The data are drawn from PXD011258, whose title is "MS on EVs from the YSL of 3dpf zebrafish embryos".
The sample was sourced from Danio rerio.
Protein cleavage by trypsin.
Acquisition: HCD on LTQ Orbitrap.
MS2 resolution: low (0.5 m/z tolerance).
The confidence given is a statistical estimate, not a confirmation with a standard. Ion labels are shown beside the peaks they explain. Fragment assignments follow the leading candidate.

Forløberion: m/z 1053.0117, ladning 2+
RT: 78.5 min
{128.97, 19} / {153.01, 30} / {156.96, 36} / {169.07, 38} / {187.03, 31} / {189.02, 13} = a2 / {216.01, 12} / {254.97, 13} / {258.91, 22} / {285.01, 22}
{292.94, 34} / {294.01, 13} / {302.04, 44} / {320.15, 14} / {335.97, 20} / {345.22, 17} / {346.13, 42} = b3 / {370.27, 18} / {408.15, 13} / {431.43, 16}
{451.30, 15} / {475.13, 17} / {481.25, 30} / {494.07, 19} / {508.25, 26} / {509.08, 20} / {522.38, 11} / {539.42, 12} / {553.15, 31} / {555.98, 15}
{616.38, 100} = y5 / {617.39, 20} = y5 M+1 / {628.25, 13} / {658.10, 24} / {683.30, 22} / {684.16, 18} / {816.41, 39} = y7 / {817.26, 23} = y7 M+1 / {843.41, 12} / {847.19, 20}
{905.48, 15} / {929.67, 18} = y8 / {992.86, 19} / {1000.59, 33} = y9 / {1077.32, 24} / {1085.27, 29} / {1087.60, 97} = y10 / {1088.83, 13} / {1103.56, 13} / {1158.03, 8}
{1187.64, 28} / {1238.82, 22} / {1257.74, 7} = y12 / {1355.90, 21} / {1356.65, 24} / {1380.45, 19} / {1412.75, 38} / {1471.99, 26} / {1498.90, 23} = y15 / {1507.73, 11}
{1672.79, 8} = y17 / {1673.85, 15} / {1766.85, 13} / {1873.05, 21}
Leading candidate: SEESSSSGPAVSALSIPAIC(cam)R (90%)
Mods: carbamidomethylation on C20 | Elemental formula: C86H145N25O34S | Calculated mass: 2104.0106 Da | Error: -0.9 ppm | Matched intensity: 28% | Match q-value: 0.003 | From protein: Fatty acid synthase (fasn, A0AC58GYB1) | Location: 1864-1884 | Species: Danio rerio